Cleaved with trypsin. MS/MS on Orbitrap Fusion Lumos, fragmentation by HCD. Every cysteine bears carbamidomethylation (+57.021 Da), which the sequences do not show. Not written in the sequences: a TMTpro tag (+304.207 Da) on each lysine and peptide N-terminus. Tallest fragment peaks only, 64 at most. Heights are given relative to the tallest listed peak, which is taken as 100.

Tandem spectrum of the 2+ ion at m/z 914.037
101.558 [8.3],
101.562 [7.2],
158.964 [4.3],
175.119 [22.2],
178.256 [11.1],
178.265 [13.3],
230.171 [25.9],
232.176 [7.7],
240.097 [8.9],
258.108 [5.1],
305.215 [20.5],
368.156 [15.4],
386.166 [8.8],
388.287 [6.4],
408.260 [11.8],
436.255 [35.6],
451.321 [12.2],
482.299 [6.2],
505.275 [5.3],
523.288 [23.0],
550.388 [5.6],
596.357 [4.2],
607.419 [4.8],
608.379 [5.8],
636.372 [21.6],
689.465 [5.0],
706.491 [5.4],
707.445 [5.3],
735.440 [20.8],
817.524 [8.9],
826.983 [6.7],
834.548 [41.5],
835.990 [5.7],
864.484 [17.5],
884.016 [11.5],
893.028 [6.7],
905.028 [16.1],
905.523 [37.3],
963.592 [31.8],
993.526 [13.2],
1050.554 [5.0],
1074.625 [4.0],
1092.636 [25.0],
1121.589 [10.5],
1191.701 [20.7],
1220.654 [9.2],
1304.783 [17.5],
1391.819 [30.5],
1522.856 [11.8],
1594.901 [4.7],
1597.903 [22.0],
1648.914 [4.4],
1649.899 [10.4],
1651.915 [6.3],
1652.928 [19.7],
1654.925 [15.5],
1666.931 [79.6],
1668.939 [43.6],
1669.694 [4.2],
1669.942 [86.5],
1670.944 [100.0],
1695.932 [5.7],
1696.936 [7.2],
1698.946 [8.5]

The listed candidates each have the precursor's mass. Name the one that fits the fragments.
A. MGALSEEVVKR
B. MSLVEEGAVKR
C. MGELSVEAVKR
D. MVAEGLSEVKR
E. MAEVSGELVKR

B
Matches among the b and y ions: 9 for A, 21 for B, 10 for C, 10 for D and 9 for E.

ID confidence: firm
Peak assignments:
175.119	y1
607.419	y2
706.491	y3
834.548	y5
963.592	y6
482.299	y6²⁺
1092.636	y7
1191.701	y8
596.357	y8²⁺
1304.783	y9
1391.819	y10
436.255	b1
523.288	b2
636.372	b3
735.440	b4
864.484	b5
993.526	b6
1050.554	b7
1121.589	b8
1220.654	b9
826.983	b10²⁺
689.465	y3-NH3
817.524	y5-NH3
1074.625	y7-H2O
505.275	b2-H2O
408.260	a1
608.379	a3
707.445	a4
905.028	prec-H2O²⁺
905.523	prec-NH3²⁺
240.097	internal EGA-H2O
258.108	internal EGA
305.215	tag ion